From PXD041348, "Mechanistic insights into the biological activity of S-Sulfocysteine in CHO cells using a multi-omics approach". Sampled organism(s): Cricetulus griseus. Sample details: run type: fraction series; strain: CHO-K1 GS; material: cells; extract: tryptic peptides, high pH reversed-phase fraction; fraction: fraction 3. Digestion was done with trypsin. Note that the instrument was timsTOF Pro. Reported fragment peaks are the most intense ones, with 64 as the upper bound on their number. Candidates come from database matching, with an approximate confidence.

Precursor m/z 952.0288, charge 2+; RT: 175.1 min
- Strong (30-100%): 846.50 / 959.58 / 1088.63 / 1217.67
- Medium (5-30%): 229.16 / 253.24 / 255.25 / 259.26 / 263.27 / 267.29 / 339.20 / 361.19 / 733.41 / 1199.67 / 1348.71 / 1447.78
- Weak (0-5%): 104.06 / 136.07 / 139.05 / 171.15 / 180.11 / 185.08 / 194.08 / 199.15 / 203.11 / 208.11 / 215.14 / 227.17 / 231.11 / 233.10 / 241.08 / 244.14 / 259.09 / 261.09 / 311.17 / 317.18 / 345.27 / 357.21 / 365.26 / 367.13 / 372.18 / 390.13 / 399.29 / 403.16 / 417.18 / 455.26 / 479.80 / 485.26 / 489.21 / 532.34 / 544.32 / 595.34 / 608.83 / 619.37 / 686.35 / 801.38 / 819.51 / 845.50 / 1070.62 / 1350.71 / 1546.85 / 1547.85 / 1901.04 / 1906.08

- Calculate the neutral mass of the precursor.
  M = (m/z − 1.00728) × 2 = 1902.043 Da.

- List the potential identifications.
  (+304.21)-GGISNILEEMVVQPL
Confidence: very strong, 99%

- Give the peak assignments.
  int(IL) (227.17); y2 (229.16); int(EE-H2O) (241.08); int(EE) (259.09); int(EM) (261.09); y3-H2O (339.20); y3 (357.21); int(LEE) (372.18); int(EEM) (390.13); int(ILEE) (485.26); b3 (532.34); b4 (619.37); b5 (733.41); b6 (846.50); b7 (959.58); b8-H2O (1070.62); b8 (1088.63); b9-H2O (1199.67); b9 (1217.67); b10 (1348.71); b11 (1447.78); b12 (1546.85); b12 M+1 (1547.85)

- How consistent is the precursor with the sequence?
  Calculated m/z: 952.0301; error: -1.4 ppm.